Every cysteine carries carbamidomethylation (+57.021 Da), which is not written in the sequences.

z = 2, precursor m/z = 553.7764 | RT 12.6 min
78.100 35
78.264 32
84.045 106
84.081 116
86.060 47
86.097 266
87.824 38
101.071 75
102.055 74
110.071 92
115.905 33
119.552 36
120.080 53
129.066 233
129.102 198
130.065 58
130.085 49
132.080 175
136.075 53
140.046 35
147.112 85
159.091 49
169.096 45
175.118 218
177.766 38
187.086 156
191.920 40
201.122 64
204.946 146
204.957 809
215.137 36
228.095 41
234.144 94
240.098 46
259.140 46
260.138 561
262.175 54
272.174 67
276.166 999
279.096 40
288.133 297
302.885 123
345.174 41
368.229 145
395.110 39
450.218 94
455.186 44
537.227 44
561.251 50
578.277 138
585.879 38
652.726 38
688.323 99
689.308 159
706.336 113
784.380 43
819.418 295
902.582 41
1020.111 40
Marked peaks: 84.045 (Imm-E-H2O), 84.081 (Imm-K-NH3), 86.097 (Imm-L/I), 101.071 (Imm-Q), 102.055 (Imm-E), 129.102 (y1-H2O), 130.085 (y1-NH3), 147.112 (y1), 159.091 (Imm-W), 234.144 (y2), 260.138 (a2), 288.133 (b2), 345.174 (y3-H2O), 450.218 (y4), 561.251 (y5-NH3), 578.277 (y5), 688.323 (y6-H2O), 689.308 (y6-NH3), 706.336 (y6), 819.418 (y7)
Hits:
1. TWIQQSESK (0.99)
Mass error: -1.9 ppm
Cleavages seen: 6 of 8
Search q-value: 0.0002
Observed mass: 1105.538 Da
Order taken from the database: T1-W2, S6-E7

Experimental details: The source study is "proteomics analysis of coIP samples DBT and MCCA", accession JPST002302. Taxonomy: Mus musculus. Sample details: genotype: wild type; treatment: anti-MCCA antibody pull-down. Peptides were produced with trypsin as the protease. Instrument: Q Exactive; fragmentation: HCD.